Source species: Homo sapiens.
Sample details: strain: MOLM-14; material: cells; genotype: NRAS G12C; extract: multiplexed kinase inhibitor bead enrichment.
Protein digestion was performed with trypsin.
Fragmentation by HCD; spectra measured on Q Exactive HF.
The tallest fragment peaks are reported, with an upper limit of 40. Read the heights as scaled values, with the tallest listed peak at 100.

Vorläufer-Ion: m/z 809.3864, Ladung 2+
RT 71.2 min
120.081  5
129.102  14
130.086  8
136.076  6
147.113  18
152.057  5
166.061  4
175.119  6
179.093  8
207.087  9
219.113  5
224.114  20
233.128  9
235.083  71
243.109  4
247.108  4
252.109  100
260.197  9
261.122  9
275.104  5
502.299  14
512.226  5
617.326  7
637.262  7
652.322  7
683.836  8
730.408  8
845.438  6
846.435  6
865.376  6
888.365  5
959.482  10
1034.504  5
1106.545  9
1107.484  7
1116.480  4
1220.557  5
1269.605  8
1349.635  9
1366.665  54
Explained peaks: 120.081 imm F; 129.102 y1-H2O; 130.086 y1-NH3; 136.076 imm Y; 147.113 y1; 224.114 a2; 233.128 PY-CO internal; 235.083 b2-NH3; 243.109 NQ internal; 252.109 b2; 260.197 y2; 261.122 PY internal; 502.299 y4; 512.226 b4; 617.326 y5; 637.262 PYFND internal; 683.836 y11++; 730.408 y6; 845.438 y7; 846.435 y7 13C; 888.365 b7; 959.482 y8; 1106.545 y9; 1116.480 b9; 1269.605 y10; 1349.635 y11-NH3; 1366.665 y11
Sequences that fit:
1) NHPYFNDLDNQIK [99%]
Modifications: none | Bond coverage: 10 of 12 | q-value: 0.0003 | Protein's organism: Homo sapiens | Precursor neutral mass: 1616.758 Da | Stretches of unproven order: N1-H2, N10-Q11